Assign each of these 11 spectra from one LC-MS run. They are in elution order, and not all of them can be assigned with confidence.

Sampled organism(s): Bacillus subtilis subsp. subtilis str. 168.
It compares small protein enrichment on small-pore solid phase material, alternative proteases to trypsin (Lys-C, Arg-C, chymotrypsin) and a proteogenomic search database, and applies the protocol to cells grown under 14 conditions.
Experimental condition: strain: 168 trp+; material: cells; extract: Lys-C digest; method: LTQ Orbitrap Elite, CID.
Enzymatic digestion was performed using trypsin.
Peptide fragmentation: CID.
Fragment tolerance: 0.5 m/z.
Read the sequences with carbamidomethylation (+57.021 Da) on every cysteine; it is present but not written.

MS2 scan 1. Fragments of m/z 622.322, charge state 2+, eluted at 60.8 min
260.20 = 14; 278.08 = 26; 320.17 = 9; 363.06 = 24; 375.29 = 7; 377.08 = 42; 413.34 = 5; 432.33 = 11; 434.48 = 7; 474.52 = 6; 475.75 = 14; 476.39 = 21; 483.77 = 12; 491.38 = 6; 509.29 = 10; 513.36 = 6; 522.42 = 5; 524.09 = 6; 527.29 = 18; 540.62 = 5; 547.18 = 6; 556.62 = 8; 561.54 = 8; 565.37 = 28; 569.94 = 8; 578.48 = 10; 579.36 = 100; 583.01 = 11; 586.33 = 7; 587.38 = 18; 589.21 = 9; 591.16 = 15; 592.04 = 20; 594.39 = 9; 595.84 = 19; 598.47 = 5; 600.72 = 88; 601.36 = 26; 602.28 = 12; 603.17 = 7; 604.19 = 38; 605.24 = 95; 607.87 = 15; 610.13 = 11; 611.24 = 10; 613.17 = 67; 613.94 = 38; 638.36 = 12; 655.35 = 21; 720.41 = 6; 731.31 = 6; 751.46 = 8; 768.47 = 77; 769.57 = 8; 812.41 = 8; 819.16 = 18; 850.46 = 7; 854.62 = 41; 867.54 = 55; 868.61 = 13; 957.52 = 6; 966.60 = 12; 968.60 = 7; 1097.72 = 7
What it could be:
* [Carbamyl]-AYVVLQNHEK: 80%
* anything else: 20%
Fragment matches:
b2-H2O: 260.20
b2: 278.08
b3: 377.08
y3: 413.34
y7++: 434.48
b4: 476.39
y8++: 483.77
y4-H2O: 509.29
y4: 527.29
y9++: 565.37
p-H2O++: 613.17
y5-NH3: 638.36
y5: 655.35
y6: 768.47
y6 iso1: 769.57
y7-NH3: 850.46
y7: 867.54
y7 iso1: 868.61
y8: 966.60
b8: 968.60
b9: 1097.72

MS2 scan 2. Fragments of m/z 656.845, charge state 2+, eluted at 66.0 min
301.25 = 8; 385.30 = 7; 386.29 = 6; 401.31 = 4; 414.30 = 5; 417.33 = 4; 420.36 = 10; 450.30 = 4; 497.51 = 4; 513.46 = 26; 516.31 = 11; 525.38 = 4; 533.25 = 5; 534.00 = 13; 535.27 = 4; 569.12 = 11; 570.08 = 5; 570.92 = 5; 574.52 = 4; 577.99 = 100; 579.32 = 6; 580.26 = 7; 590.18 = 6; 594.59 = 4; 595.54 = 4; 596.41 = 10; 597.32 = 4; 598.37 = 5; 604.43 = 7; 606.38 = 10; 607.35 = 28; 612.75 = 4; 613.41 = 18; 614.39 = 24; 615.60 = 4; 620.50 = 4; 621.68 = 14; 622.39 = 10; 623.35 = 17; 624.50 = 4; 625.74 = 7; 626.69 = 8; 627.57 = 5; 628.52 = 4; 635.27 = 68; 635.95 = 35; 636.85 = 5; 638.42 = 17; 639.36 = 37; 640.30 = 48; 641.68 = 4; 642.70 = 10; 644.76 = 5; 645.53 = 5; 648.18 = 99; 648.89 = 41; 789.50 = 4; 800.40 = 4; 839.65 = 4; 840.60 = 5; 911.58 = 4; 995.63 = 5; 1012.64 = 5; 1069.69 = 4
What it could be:
* [Carbamyl]-DEGEGLRVIGPK: 70%
* anything else: 30%
Fragment matches:
y3: 301.25
y4: 414.30
y8++: 420.36
y5 or y10++: 513.46
y11++: 577.99
p-H2O++: 648.18
b7: 800.40
y8: 839.65
b9-NH3: 995.63
b9: 1012.64
b10: 1069.69

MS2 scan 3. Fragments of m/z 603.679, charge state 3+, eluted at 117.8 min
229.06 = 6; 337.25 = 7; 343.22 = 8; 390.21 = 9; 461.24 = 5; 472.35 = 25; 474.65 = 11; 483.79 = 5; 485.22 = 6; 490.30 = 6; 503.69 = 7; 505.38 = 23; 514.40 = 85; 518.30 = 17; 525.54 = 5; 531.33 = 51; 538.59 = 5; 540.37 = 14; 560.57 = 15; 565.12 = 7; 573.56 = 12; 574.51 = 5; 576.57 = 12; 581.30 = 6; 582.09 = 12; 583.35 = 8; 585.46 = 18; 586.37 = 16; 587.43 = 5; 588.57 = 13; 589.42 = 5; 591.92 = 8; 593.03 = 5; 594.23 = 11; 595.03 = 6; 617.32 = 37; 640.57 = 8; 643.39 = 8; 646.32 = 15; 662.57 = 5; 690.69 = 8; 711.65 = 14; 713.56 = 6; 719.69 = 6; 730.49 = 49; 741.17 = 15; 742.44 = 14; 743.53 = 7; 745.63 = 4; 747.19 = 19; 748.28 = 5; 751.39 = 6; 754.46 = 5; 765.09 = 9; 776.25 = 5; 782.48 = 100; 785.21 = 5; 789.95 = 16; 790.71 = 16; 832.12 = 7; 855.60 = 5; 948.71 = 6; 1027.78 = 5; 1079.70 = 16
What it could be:
* [Carbamyl]-RLLDLGAPSIIVQNEK: 75%
* anything else: 25%
Fragment matches:
y3: 390.21
b9++: 483.79
y9-H2O++: 505.38
y9++: 514.40
y4: 518.30
b10-H2O++: 531.33
b10++: 540.37
y5: 617.32
b12++: 646.32
y6: 730.49
a7: 754.46
b7: 782.48
b15++: 832.12
b10: 1079.70

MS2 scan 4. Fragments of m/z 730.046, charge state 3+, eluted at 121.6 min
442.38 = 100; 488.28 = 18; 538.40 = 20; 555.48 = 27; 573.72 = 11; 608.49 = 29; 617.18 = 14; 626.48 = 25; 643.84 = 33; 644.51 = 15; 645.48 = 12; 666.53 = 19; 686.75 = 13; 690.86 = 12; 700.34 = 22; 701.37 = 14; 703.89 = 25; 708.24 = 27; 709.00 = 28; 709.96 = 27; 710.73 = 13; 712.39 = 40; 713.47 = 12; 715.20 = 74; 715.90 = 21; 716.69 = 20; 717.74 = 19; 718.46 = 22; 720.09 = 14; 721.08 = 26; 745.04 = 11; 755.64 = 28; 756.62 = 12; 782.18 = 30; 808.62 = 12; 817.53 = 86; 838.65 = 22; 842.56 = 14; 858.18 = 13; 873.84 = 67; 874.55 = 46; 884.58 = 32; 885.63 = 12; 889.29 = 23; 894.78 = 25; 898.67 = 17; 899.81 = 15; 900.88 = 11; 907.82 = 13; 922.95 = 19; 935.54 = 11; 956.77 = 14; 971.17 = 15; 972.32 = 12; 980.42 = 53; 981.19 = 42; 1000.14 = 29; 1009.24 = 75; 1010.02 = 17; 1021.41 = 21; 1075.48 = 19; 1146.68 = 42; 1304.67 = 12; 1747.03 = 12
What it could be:
* [Carbamyl]-EGYRNILDAASAEEAIPVVK: 80%
* anything else: 20%
Fragment matches:
y4: 442.38
y5-NH3 or b9++: 538.40
y5: 555.48
b10++: 573.72
y6-H2O or b11-H2O++: 608.49
y6: 626.48
b12-H2O++: 643.84
y7: 755.64
y7 iso1: 756.62
b14++: 782.18
b15-H2O++: 808.62
b15++: 817.53
b16++: 873.84
y8: 884.58
y8 iso1: 885.63
y17++: 898.67
y18-H2O++: 971.17
y18++: 980.42
b9: 1075.48
b10: 1146.68
b12: 1304.67
b16: 1747.03

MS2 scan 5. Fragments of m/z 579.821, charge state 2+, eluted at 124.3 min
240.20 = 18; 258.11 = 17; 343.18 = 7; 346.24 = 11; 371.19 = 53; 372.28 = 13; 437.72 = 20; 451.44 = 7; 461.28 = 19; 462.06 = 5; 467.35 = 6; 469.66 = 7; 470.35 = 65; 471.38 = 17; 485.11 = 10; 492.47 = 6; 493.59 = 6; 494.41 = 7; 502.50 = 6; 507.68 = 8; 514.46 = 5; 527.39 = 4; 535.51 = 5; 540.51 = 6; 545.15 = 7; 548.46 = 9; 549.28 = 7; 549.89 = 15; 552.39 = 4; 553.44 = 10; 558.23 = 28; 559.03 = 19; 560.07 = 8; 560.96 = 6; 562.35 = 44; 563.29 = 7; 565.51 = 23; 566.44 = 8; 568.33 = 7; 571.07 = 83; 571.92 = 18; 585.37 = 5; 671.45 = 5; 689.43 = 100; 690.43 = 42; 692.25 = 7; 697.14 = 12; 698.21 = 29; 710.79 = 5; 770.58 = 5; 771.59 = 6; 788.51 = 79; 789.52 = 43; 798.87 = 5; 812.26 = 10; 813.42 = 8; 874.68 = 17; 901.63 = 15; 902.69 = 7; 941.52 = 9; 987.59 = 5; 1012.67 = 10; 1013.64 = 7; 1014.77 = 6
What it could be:
* [Carbamyl]-TLLVDLDGAAK: 85%
* anything else: 15%
PTMs: carbamylation on the N-terminus
Monoisotopic mass: 1157.6292 Da
Share of listed intensity explained: 63%
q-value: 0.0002
Order not shown by the fragments: T1-L2, G8-A9
Fragment matches:
b2-H2O: 240.20
b2: 258.11
a3: 343.18
y4: 346.24
b3: 371.19
b3 iso1: 372.28
y9++: 451.44
y5: 461.28
b4: 470.35
b4 iso1: 471.38
p-H2O++: 571.07
b5: 585.37
y7-H2O: 671.45
y7: 689.43
y7 iso1: 690.43
b6: 698.21
y8-H2O: 770.58
y8: 788.51
y8 iso1: 789.52
y9: 901.63
y9 iso1: 902.69
b9: 941.52
b10: 1012.67
b10 iso1: 1013.64

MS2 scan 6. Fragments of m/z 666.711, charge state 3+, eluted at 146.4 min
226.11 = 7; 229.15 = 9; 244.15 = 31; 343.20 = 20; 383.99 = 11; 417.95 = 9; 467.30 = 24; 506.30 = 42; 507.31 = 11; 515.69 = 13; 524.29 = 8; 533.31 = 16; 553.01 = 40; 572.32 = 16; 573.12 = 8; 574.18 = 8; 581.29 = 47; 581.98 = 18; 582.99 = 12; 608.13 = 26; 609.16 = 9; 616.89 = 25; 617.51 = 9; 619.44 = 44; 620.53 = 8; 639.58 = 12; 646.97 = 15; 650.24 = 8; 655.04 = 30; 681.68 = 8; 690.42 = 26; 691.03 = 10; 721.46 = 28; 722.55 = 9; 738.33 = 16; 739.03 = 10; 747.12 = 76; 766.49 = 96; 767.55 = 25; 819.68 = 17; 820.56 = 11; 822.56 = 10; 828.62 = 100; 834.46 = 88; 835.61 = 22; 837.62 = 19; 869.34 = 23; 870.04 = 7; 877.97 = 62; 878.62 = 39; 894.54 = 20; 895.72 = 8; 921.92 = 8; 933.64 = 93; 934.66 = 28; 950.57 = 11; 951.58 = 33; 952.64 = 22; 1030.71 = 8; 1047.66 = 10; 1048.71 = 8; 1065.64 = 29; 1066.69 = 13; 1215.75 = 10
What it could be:
* [Carbamyl]-LTALHAALVNGGAFLYVPK: 70%
* anything else: 30%
Fragment matches:
y2-H2O: 226.11
y2: 244.15
y3: 343.20
y6++: 383.99
b8++: 417.95
b9++: 467.30
y4: 506.30
y4 iso1: 507.31
y10++: 533.31
b11++: 553.01
b12-H2O++: 572.32
b12++ or y17+++: 581.29
b13++: 616.89
y5: 619.44
y5 iso1: 620.53
y12++: 639.58
b6: 650.24
b14-H2O++: 681.68
b14++: 690.42
b7: 721.46
b7 iso1: 722.55
b15++: 747.12
y6: 766.49
y6 iso1: 767.55
b16-H2O++: 819.68
b16++: 828.62
b8: 834.46
y7: 837.62
b17++: 877.97
y8: 894.54
y8 iso1: 895.72
y18++: 921.92
b9: 933.64
b9 iso1: 934.66
y9: 951.58
y9 iso1: 952.64
b10: 1047.66
b10 iso1: 1048.71
y10: 1065.64
y10 iso1: 1066.69

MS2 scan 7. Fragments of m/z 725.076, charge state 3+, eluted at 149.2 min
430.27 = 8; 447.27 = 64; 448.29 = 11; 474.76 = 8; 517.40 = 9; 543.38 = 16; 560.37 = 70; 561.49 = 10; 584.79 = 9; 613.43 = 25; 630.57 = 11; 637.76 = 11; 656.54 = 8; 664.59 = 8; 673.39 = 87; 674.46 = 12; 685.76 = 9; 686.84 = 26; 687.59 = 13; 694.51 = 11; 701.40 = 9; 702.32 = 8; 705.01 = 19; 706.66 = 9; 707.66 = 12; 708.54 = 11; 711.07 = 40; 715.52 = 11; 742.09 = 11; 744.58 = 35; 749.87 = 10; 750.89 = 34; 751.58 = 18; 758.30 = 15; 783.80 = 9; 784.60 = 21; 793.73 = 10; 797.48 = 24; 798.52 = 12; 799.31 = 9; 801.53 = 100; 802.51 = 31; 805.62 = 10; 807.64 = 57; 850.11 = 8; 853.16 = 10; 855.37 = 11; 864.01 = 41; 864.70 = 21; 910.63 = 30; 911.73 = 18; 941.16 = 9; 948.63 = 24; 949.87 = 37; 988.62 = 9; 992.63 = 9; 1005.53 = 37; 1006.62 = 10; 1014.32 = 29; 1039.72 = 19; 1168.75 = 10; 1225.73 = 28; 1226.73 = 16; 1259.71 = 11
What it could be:
* KIVLDDLIEEGFGALIK[Carbamyl]EK: 90%
PTMs: carbamylation on K17
Monoisotopic mass: 2172.2042 Da
Share of listed intensity explained: 72%
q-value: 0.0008
Order not shown by the fragments: K1-L7, E18-K19
Fragment matches:
y3-NH3: 430.27
y3: 447.27
y3 iso1: 448.29
y4-NH3: 543.38
y4: 560.37
y4 iso1: 561.49
b10++: 584.79
b11++: 613.43
y5: 673.39
y5 iso1: 674.46
b12++: 686.84
b13++: 715.52
b14-H2O++: 742.09
y6: 744.58
b14++: 750.89
b7: 797.48
b7 iso1: 798.52
y7: 801.53
y7 iso1: 802.51
b15++: 807.64
b16++: 864.01
b8: 910.63
b8 iso1: 911.73
y8: 948.63
b17++: 949.87
y9-NH3: 988.62
y9: 1005.53
y9 iso1: 1006.62
b18++ or y18-H2O++: 1014.32
b9: 1039.72
b10: 1168.75
b11: 1225.73
b11 iso1: 1226.73

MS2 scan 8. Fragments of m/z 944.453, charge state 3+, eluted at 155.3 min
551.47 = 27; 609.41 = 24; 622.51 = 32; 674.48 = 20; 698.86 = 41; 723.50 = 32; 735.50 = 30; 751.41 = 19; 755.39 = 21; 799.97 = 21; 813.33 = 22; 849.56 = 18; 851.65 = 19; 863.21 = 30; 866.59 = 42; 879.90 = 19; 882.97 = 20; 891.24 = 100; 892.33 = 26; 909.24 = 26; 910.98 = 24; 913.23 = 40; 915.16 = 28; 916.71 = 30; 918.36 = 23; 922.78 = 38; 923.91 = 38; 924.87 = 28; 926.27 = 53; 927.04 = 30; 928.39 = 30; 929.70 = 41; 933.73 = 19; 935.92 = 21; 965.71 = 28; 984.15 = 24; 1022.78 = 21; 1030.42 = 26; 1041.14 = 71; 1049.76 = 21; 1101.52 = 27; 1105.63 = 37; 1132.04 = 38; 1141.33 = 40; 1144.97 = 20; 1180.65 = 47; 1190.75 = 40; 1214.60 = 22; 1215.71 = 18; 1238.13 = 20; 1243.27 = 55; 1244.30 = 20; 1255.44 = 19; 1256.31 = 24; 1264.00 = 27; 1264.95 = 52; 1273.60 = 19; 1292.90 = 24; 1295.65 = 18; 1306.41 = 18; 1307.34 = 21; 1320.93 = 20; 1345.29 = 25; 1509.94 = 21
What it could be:
* [Carbamyl]-VPVLVAENPMDCVAIGTGVMLDNMDK: 35%
* anything else: 65%
Fragment matches:
b5: 551.47
b6 or y5: 622.51
y6: 735.50
y7-NH3: 849.56
y7: 866.59
y8: 965.71
y19++: 1041.14
y20++ or b21++: 1105.63
y21++: 1141.33
y11: 1180.65
y22++ or b11-H2O: 1190.75
y25++: 1345.29

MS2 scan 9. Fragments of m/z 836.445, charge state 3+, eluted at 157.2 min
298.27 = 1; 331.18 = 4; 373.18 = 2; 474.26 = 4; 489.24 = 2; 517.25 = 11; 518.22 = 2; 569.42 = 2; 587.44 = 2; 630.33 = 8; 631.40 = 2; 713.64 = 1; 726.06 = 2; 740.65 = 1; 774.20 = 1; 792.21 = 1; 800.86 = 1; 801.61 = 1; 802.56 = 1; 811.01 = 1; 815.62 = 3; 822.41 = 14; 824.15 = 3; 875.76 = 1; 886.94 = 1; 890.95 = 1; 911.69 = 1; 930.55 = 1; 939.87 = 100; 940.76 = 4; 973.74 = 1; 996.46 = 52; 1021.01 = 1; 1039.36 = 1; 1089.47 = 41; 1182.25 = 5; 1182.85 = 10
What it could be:
* [Carbamyl]-TGEWLPAETLDVIREYFIAIK: 35%
* anything else: 65%
Fragment matches:
a4: 489.24
b4: 517.25
b4 iso1: 518.22
b5: 630.33
b5 iso1: 631.40
y16++: 939.87
y17++: 996.46
y18++ or b18++: 1089.47
y20++: 1182.25

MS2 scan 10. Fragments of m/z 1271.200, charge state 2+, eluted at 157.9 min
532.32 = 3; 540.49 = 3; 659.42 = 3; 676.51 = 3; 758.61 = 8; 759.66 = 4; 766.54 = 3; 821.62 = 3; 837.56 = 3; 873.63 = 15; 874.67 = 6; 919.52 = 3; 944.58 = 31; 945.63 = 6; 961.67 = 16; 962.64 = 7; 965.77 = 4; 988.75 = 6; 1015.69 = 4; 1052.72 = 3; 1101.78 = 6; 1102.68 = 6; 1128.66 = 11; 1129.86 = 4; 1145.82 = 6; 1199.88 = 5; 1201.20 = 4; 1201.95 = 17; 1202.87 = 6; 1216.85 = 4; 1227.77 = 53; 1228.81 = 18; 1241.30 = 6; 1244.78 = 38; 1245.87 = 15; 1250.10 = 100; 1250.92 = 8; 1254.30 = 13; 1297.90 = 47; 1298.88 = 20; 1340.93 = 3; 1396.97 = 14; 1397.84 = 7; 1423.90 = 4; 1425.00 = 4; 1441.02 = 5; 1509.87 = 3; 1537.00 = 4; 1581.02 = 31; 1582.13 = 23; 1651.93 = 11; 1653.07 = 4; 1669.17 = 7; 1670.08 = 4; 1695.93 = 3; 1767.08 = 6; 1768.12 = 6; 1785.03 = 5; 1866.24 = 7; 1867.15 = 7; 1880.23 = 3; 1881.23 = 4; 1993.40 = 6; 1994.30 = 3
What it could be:
* [Carbamyl]-RFSIEGLDALVPVLDDIIAQSVK: 75%
* anything else: 25%
Fragment matches:
y5: 532.32
b5-NH3: 659.42
b5: 676.51
y7: 758.61
y7 iso1: 759.66
y8: 873.63
y8 iso1: 874.67
b8-NH3: 944.58
b8-NH3 iso1: 945.63
b8: 961.67
b8 iso1: 962.64
y9: 988.75
b9-NH3: 1015.69
y10: 1101.78
b10-NH3: 1128.66
b10: 1145.82
a11: 1216.85
b11-NH3: 1227.77
b11-NH3 iso1: 1228.81
b11: 1244.78
b11 iso1: 1245.87
y12: 1297.90
y12 iso1: 1298.88
y13: 1396.97
y13 iso1: 1397.84
b13-NH3: 1423.90
b13-NH3 iso1: 1425.00
b13: 1441.02
b14-NH3: 1537.00
y15: 1581.02
y15 iso1: 1582.13
b15-NH3: 1651.93
b15-NH3 iso1: 1653.07
b15: 1669.17
b15 iso1: 1670.08
b16-NH3: 1767.08
b16-NH3 iso1: 1768.12
y18: 1866.24
y18 iso1: 1867.15
b17-NH3: 1880.23
b17-NH3 iso1: 1881.23

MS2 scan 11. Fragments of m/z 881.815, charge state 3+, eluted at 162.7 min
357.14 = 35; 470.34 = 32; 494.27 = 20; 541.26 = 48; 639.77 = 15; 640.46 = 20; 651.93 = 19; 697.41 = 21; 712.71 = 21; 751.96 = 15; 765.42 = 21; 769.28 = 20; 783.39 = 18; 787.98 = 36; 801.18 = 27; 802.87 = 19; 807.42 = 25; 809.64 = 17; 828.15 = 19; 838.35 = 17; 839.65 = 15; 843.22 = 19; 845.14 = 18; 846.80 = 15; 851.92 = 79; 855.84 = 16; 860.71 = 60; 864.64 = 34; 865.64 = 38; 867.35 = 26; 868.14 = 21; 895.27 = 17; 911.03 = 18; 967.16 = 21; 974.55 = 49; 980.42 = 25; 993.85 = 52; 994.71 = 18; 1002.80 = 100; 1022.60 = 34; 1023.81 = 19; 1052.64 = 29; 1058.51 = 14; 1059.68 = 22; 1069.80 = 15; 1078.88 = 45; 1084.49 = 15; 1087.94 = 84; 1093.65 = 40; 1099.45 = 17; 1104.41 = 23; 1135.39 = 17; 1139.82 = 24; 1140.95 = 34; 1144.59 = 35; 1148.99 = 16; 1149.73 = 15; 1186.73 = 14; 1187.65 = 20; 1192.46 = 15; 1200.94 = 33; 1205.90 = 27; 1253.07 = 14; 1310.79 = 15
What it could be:
* [Carbamyl]-AEIIAVGSELLLGQIANTNAQFISK: 90%
PTMs: carbamylation on the N-terminus
Monoisotopic mass: 2642.4279 Da
Share of listed intensity explained: 35%
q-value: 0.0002
Order not shown by the fragments: A1-E2, S8-L10, L12-I15, N17-T18, N19-Q21, F22-I23, S24-K25
Fragment matches:
b3: 357.14
b4: 470.34
y4: 494.27
b5: 541.26
b6: 640.46
b7: 697.41
y7: 807.42
y15++: 809.64
b19-H2O++: 967.16
y19++: 1002.80
y9: 1022.60
y21++: 1087.94
y10: 1093.65
b11: 1139.82
y22++: 1144.59
y23++: 1200.94
b23++: 1205.90